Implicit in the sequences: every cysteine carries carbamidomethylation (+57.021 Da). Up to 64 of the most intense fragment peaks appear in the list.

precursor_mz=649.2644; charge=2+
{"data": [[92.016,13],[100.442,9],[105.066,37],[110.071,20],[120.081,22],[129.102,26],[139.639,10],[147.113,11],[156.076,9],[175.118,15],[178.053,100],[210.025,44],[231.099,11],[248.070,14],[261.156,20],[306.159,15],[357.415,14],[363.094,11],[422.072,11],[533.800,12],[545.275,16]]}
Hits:
1. SCDELTESDNK [80%]
Measured neutral mass: 1296.514 Da
Identified fragments: 129.102 [y1-H2O]; 261.156 [y2]; 248.070 [b2]; 147.113 [y1]; 363.094 [b3]

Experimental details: The biological source of the sample is Mus musculus. Sample details: strain: C57BL/6J; material: testis; time: 8 weeks of age; extract: calmodulin immunoprecipitation eluate. Proteins were proteolysed with trypsin. Which instrument? Q Exactive HF. Fragment m/z values are singly charged equivalents where a charge could be assigned, and as recorded otherwise.